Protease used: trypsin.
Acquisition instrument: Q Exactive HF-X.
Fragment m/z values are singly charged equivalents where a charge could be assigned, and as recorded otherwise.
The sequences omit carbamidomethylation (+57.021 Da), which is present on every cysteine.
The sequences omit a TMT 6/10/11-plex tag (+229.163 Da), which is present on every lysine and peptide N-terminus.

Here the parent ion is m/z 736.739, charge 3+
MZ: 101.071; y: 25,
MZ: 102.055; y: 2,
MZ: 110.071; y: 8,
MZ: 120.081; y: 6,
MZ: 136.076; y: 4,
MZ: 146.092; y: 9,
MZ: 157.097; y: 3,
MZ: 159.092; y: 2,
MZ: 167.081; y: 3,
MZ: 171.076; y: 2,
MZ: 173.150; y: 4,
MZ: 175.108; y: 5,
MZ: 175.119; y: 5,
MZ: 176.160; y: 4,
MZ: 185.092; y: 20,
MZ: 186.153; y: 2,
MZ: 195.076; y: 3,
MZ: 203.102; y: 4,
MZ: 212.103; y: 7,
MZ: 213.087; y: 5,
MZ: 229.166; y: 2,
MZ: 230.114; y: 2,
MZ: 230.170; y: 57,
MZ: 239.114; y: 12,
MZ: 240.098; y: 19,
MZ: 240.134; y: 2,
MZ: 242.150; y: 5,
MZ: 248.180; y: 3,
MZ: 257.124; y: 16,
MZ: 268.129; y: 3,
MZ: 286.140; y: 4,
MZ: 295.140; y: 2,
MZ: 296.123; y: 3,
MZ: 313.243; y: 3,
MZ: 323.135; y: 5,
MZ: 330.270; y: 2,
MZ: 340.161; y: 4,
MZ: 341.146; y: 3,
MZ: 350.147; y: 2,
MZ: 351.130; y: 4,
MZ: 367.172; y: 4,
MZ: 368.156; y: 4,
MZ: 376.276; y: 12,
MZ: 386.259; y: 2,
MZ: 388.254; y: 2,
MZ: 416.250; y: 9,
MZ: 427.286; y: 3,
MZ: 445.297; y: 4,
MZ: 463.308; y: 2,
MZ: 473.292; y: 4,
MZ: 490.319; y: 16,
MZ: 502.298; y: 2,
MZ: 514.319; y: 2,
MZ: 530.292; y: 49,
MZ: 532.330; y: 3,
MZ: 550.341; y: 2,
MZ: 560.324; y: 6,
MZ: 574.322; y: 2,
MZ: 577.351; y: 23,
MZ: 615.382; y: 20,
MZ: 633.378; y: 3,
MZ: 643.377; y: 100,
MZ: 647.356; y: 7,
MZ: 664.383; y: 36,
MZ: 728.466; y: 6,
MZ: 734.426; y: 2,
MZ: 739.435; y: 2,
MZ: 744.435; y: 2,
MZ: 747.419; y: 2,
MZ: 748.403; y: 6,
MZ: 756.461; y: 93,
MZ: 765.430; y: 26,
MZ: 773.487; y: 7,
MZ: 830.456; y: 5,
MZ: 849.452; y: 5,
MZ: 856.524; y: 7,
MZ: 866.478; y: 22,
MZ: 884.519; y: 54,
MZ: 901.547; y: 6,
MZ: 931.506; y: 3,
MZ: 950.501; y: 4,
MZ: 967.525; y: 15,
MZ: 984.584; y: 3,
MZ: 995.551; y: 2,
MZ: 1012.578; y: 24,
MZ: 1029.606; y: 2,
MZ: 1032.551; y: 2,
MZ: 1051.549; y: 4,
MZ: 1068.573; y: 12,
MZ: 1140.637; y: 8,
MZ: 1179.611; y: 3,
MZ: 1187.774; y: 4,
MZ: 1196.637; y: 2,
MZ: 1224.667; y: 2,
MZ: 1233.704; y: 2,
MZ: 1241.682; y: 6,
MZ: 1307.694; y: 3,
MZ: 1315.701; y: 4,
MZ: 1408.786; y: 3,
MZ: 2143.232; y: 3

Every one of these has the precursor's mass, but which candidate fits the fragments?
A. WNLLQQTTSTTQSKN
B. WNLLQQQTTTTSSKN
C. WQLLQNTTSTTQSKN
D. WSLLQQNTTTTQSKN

(B)
Matching b and y ions: 9 for A, 16 for B, 5 for C and 3 for D.

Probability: 99%
Marked peaks:
m/z 643.377: b3
m/z 756.461: b4
m/z 230.170: whole tag
m/z 884.519: b5
m/z 530.292: b2
m/z 664.383: y4
m/z 765.430: y5
m/z 101.071: imm Q
m/z 1012.578: b6
m/z 577.351: y3
m/z 866.478: y6
m/z 185.092: internal TT-H2O
m/z 615.382: a3
m/z 490.319: y2
m/z 257.124: internal QQ
m/z 967.525: y7
m/z 1068.573: y8
m/z 416.250: b1
m/z 1140.637: b7
m/z 212.103: internal QT-H2O
m/z 856.524: a5
m/z 647.356: y4-NH3
m/z 728.466: a4
m/z 748.403: y5-NH3
m/z 1241.682: b8
m/z 560.324: y3-NH3
m/z 242.150: internal LQ
m/z 849.452: y6-NH3
m/z 175.108: internal TT-CO
m/z 203.102: internal TT
m/z 950.501: y7-NH3
m/z 445.297: internal SK
m/z 473.292: y2-NH3
m/z 1051.549: y8-NH3
m/z 427.286: internal SK-H2O
m/z 532.330: internal SSK
m/z 1179.611: y9-NH3
m/z 984.584: a6
m/z 633.378: internal TSSK
m/z 230.114: internal QT
m/z 747.419: y5-H2O
m/z 1196.637: y9
m/z 1224.667: b8-NH3
m/z 159.092: imm W
m/z 995.551: b6-NH3
m/z 388.254: a1
m/z 502.298: a2
m/z 514.319: internal SSK-H2O
m/z 739.435: b4-NH3